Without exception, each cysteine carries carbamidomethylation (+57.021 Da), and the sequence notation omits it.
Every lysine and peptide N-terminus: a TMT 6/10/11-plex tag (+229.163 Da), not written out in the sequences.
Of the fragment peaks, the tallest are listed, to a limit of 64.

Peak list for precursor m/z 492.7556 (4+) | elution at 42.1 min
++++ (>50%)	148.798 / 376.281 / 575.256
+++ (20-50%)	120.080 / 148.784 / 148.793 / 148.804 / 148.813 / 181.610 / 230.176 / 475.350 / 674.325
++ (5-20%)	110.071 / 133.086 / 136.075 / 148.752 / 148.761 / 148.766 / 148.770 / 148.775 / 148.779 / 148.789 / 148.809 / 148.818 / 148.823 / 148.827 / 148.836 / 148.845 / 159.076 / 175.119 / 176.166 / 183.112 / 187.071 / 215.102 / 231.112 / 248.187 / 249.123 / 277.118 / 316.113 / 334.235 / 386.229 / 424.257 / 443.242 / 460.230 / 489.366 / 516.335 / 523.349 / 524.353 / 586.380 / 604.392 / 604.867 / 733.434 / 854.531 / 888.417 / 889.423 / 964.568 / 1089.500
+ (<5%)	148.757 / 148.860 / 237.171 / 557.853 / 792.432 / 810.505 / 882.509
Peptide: DDDVVDAEFEEVK (99%)
Chemical formula: C80[13C]8H136N16[15N]2O32; Theoretical neutral mass: 1966.9777 Da; Error: +7.9 ppm; Bond coverage: 8 of 12; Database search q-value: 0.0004; Protein match: Chaperone protein DnaK (dnaK, P0A6Z0); Position in protein: 623-635; Taxon: Escherichia coli; Neutral mass: 1966.993 Da
Matched peaks: 120.080 (immonium F), 376.281 (y1), 460.230 (b2), 475.350 (y2), 575.256 (b3), 586.380 (y3-H2O), 604.392 (y3), 674.325 (b4), 733.434 (y4), 888.417 (b6)

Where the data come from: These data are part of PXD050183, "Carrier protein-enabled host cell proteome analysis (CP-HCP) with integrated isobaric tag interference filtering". Sample from Escherichia coli. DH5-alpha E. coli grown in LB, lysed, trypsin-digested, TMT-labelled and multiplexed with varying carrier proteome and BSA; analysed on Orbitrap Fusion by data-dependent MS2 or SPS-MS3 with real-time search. Experimental condition: strain: DH5-alpha; material: cell lysate digest; medium: LB broth. The protease here was trypsin. For these measurements the instrument was Orbitrap Fusion and fragmentation was done by HCD.